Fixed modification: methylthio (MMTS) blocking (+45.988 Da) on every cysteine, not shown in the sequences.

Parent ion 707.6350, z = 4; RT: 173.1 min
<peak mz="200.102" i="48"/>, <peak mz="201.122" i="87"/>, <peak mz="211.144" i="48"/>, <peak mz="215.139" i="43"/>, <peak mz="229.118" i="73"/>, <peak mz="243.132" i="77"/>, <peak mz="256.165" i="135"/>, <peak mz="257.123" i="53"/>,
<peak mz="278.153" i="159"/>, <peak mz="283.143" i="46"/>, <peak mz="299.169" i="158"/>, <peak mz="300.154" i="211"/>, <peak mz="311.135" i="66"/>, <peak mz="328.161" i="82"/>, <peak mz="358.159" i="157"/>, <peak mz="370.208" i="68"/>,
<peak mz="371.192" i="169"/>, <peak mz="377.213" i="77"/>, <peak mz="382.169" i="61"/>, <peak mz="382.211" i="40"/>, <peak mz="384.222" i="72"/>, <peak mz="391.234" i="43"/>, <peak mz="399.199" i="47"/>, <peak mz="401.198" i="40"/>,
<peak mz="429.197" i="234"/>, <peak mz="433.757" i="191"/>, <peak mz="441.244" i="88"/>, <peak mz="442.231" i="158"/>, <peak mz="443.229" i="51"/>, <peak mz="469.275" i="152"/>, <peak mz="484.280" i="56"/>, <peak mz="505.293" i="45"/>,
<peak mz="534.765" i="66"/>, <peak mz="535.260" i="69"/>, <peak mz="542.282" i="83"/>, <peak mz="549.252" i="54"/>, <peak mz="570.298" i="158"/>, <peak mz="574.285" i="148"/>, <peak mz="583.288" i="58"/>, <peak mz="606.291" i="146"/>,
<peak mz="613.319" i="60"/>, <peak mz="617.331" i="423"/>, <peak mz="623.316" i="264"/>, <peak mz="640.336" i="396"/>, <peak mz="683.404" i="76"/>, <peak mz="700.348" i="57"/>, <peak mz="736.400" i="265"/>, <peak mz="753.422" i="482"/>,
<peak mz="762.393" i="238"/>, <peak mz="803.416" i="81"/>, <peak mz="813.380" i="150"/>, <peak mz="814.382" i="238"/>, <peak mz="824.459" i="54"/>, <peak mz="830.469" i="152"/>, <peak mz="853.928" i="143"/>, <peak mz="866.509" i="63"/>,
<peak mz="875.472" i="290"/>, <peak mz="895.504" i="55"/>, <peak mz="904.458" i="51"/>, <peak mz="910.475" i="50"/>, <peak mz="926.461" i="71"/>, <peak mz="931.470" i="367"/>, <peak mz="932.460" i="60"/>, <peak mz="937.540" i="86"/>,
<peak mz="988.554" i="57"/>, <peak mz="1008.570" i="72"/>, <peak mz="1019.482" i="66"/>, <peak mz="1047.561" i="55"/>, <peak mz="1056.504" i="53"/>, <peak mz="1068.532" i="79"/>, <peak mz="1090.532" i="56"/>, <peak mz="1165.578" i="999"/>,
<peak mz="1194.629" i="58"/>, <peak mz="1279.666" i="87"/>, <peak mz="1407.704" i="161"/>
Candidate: IANAAAQLIAAIADIELPHGAWPELMK, secure, 99%
Modifications: none; Theoretical neutral mass: 2826.5102 Da; Precursor error: +0.2 ppm; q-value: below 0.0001; Taxon: Saccharomyces cerevisiae; Precursor neutral mass: 2826.511 Da; Order not shown by the fragments: I1-N3, A6-Q7, A13-I15, E16-L17, G20-A21, P23-E24, M26-K27
Fragment annotation: 200.10 internal-AQ; 201.12 internal-DI-CO; 211.14 internal-LP; 215.14 internal-IE-CO; 229.12 internal-DI; 243.13 internal-IE; 256.17 internal-IAA; 257.12 internal-ANA; 278.15 y2; 299.17 b3; 300.15 internal-IAD; 328.16 internal-ANAA; 358.16 internal-DIE; 370.21 b4; 371.19 internal-AIAD; 384.22 internal-AAQL; 391.23 y3; 429.20 internal-ADIE; 441.24 b5; 534.77 y9++; 549.25 internal-PHGAW; 574.29 y10-H2O++; 583.29 y10++; 617.33 y5; 623.32 b7-NH3; 640.34 b7; 736.40 b8-NH3; 753.42 b8; 803.42 y6; 853.93 y15++; 866.51 b9; 910.48 y16++; 931.47 y8; 937.54 b10; 1008.57 b11; 1068.53 y9; 1165.58 y10; 1407.70 y12

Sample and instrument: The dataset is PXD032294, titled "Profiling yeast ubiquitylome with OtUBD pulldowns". The sample is from Saccharomyces cerevisiae. Recorded for this sample: material: whole cell lysate, affinity pulldown eluate; medium: YPD; time: mid-exponential phase. Digestion was done with trypsin. Acquisition instrument: Q Exactive.